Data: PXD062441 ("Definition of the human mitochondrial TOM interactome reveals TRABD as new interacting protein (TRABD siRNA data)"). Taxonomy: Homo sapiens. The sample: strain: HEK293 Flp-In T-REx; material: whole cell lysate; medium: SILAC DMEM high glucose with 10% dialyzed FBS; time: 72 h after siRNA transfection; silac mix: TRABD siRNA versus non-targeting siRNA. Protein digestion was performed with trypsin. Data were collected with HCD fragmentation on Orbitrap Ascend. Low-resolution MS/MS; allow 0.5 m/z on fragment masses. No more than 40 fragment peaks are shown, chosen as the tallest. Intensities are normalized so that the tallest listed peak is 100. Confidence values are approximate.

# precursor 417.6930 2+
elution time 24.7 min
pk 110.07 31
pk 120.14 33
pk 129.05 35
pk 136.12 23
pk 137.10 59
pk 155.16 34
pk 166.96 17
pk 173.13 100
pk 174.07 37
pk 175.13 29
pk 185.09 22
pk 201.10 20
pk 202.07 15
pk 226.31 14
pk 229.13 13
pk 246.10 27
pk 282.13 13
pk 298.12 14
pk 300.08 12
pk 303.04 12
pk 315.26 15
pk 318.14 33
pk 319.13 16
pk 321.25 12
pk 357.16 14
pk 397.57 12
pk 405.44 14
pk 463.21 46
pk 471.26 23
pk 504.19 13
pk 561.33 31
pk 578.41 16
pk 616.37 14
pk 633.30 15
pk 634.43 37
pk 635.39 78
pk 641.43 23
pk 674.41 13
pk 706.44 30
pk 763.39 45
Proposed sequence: AGAGDFMR[Label:13C(6)15N(4)]
P(correct): 99%
Formula: C28[13C]6H53N7[15N]4O11S; Monoisotopic mass: 833.3729 Da; Intensity explained: 33%; Backbone bonds with an ion: 6 of 7; Protein match: Peptidyl-prolyl cis-trans isomerase FKBP10 (FKBP10, Q96AY3); Organism: Homo sapiens; Observed mass: 833.371 Da
Assigned peaks:
120.14 Imm-F
129.05 b2
185.09 y1
298.12 y2-H2O
318.14 y5++
463.21 y3
578.41 y4
635.39 y5
706.44 y6
763.39 y7